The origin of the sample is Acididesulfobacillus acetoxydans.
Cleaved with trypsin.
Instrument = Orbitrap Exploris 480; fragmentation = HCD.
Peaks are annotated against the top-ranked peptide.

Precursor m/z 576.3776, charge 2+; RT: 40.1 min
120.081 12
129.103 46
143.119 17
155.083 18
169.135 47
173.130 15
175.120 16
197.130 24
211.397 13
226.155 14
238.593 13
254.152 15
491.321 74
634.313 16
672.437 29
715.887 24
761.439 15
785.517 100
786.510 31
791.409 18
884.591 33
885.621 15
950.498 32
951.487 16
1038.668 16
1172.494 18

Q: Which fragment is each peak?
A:
m/z 672.437: y_6
m/z 785.517: y_7 +L
m/z 884.591: y_8 +V
m/z 491.321: y_9++ +P
m/z 1038.668: y_10 +G
m/z 129.103: y_1-H2O
m/z 143.119: a_2
m/z 254.152: int GPV

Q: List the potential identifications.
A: LGPVLDLLALK
Probability: 99%